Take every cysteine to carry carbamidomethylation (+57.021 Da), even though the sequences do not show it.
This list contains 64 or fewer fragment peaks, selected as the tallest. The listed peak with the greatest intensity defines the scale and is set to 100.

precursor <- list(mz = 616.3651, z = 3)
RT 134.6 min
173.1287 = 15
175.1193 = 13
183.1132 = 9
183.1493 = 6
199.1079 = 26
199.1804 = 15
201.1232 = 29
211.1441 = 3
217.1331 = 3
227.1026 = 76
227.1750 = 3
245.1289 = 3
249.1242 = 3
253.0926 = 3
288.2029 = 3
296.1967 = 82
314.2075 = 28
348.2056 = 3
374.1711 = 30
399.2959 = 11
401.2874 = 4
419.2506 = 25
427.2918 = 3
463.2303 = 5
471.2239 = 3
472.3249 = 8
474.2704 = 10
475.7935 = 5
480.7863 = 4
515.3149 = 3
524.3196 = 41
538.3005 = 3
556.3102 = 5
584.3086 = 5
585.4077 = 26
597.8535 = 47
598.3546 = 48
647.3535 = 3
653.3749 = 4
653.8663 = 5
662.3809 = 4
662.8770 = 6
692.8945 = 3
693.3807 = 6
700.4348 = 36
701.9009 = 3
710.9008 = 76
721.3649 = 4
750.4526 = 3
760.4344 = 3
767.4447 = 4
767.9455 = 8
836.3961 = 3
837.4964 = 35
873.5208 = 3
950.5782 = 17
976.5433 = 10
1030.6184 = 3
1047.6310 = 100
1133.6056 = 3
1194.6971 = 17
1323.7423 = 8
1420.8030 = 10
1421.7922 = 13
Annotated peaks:
m/z 175.1193: y1
m/z 288.2029: y2
m/z 401.2874: y3
m/z 472.3249: y4
m/z 585.4077: y5
m/z 700.4348: y6
m/z 837.4964: y7
m/z 419.2506: y7²⁺
m/z 950.5782: y8
m/z 475.7935: y8²⁺
m/z 1047.6310: y9
m/z 524.3196: y9²⁺
m/z 1194.6971: y10
m/z 597.8535: y10²⁺
m/z 1323.7423: y11
m/z 662.3809: y11²⁺
m/z 1420.8030: y12
m/z 710.9008: y12²⁺
m/z 767.4447: y13²⁺
m/z 201.1232: b2
m/z 314.2075: b3
m/z 427.2918: b4
m/z 515.3149: y9-H2O²⁺
m/z 653.8663: y11-NH3²⁺
m/z 701.9009: y12-H2O²⁺
m/z 183.1132: b2-H2O
m/z 296.1967: b3-H2O
m/z 173.1287: a2
m/z 399.2959: a4
m/z 183.1493: int IP-CO
m/z 199.1079: int PE-CO
m/z 199.1804: int LI-CO
m/z 211.1441: int IP
m/z 217.1331: int FP-CO
m/z 227.1026: int PE
m/z 227.1750: int LI
m/z 245.1289: int FP
m/z 253.0926: int HD
m/z 348.2056: int PLH
m/z 374.1711: int PEF
m/z 463.2303: int PLHD
m/z 471.2239: int PEFP
m/z 584.3086: int PEFPL
m/z 647.3535: int PLHDLA
m/z 721.3649: int PEFPLH
m/z 598.3546: y10²⁺ M+1
m/z 662.8770: y11²⁺ M+1
Ranked matches:
1) LSLIPEFPLHDLALLR 0.99
Molecular formula: C88H143N21O22
Bonds covered: 14 of 15
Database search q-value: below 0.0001
Protein match: Lytic murein transglycosylase (B9G79_12350, A0A1Z3NA02)
Protein positions: 108-123
Protein's organism: Bdellovibrio bacteriovorus
Neutral mass: 1846.073 Da
Stretches of unproven order: L1-S2

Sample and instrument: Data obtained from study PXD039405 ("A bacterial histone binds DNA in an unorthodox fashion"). Recorded for this sample: organism: Bdellovibrio bacteriovorus; material: cells; extract: whole cell extract; method: Q Exactive, HCD, 120 min gradient. Cleaved with trypsin. Ion dissociation was performed by HCD.